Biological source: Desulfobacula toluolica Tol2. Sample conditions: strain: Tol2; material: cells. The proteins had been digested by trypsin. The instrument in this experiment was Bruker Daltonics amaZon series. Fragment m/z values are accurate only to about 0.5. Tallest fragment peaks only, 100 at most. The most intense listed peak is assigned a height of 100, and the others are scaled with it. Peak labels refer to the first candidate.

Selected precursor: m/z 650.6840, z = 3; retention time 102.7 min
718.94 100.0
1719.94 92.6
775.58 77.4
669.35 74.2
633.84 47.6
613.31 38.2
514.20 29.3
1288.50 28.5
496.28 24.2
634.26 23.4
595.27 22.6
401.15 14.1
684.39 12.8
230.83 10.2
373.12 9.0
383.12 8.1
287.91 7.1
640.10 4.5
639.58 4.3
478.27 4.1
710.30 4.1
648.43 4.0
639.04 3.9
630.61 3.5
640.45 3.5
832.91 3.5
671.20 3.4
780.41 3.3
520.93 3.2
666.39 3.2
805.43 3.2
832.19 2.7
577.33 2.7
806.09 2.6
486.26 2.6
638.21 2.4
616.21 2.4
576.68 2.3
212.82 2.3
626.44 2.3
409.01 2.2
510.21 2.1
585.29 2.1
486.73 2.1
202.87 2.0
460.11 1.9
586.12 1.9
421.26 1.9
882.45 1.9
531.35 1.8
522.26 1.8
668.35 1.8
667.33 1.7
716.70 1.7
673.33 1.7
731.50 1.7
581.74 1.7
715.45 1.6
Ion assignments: 230.83 y4^2+; 287.91 b3; 373.12 a4; 383.12 b4-H2O; 401.15 b4; 486.26 a5; 496.28 b5-H2O; 514.20 b5; 520.93 y10^2+; 531.35 y5; 595.27 b6-H2O; 613.31 b6; 626.44 y6-H2O; 633.84 y12^2+; 666.39 b7-H2O; 667.33 b7-H2O isotope; 669.35 y13^2+; 684.39 b7; 715.45 y7; 718.94 y14^2+; 775.58 y15^2+; 1288.50 b13-H2O; 1719.94 y17
Candidate peptides:
- TEGLLVAPETSHAIAATIR | 99%
Elemental formula: C85H144N24O28; Monoisotopic mass: 1949.0582 Da; Share of listed intensity explained: 84%; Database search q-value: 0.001; Protein: Tryptophan synthase beta chain (trpB, K0NCF8); Precursor neutral mass: 1949.030 Da